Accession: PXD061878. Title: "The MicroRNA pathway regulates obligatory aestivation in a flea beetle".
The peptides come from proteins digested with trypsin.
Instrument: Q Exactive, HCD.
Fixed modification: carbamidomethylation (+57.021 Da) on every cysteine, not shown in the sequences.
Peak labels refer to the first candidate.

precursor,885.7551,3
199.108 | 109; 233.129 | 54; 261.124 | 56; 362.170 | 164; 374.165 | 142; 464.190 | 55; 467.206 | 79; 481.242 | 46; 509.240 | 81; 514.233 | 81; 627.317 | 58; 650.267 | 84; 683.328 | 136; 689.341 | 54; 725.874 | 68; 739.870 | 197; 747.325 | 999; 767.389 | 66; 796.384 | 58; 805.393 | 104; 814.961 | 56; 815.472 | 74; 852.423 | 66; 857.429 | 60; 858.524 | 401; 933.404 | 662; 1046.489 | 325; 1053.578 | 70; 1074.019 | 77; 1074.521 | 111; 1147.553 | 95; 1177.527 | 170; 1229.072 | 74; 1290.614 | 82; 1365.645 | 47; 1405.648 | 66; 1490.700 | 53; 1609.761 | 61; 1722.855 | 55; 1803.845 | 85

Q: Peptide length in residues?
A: Peptide length = 22 residues.

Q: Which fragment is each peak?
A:
464.190,y3 +CER
650.267,y4 +W
747.325,y5 +P
374.165,y5 2+
933.404,y6 +W
467.206,y6 2+
1046.489,y7 +I
1177.527,y8 +M
1290.614,y9 +L
1405.648,y10 +D
1803.845,y14
1074.019,y18 2+
1147.553,y19 2+ +F
1229.072,y20 2+ +Y
199.108,b2 +TP
362.170,b3 +Y
509.240,b4 +F
852.423,b8
1365.645,b13
683.328,b13 2+
739.870,b14 2+ +L
1609.761,b15 +M
805.393,b15 2+
1722.855,b16 +I
796.384,b15-H2O 2+
481.242,a4
233.129,internal-PY-CO
261.124,internal-PY
514.233,internal-PGMLD
627.317,internal-PGMLDL
1074.521,y18 2+ iso1

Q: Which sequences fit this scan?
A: TPYFGGTKPGMLDLMIWPWCER
ID confidence: near certain
Lower-ranked matches: -

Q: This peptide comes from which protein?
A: Uncharacterized protein (PSYICH_LOCUS217, A0A9P0CJ03), residues 154 to 175.

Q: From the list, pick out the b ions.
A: b2, b3, b4, b8, b13, b14, b15 and b16.

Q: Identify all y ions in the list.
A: y3, y4, y5, y6, y7, y8, y9, y10, y14, y18, y19 and y20.

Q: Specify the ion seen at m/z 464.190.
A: m/z 464.190: y3, the last 3 residues (CER), charge 1+.